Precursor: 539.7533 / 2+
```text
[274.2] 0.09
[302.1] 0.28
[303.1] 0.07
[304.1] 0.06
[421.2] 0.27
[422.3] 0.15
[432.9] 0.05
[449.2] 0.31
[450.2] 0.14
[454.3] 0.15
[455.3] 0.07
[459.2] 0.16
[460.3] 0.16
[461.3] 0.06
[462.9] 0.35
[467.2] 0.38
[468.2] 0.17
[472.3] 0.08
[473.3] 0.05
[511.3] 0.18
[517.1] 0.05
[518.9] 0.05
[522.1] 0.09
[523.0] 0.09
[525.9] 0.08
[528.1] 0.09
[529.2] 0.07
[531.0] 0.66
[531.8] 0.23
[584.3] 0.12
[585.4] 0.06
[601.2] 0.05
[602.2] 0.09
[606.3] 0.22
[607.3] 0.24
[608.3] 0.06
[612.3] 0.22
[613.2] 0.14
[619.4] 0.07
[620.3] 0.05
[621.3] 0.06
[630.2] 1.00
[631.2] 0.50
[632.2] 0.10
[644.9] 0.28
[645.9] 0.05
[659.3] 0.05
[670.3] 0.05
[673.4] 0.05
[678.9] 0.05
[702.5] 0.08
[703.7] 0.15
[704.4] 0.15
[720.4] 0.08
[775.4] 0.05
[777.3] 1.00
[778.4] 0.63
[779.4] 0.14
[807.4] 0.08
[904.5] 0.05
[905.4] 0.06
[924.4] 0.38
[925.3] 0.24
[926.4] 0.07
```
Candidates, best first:
1. GPFFYYER [near certain]
Mods: none
Formula: C54H67N11O13
Theoretical neutral mass: 1077.4920 Da
Bond coverage: 7 of 7
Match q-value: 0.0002
Protein: Prolyl endopeptidase (KP509_28G031500, A0A8T2RCL4)
Species: Ceratopteris richardii
Observed mass: 1077.492 Da
Stretches of unproven order: none
Peak assignments: {"304.1": "y2", "467.2": "y3", "630.2": "y4", "777.3": "y5", "924.4": "y6", "462.9": "y6^2", "511.3": "y7^2", "302.1": "b3", "449.2": "b4", "612.3": "b5", "775.4": "b6", "904.5": "b7", "274.2": "a3", "421.2": "a4", "584.3": "a5", "531.0": "precursor-18^2", "631.2": "y4 13C", "778.4": "y5 13C", "925.3": "y6 13C"}

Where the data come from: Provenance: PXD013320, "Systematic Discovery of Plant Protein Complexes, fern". Sampled organism(s): Ceratopteris richardii. Sample conditions: run type: fraction series; material: frond extract; extract: native extract, size exclusion chromatography. Digestion enzyme: trypsin. The mass spectrometer used for acquisition was Orbitrap Fusion. Fragment m/z values are accurate only to about 0.5.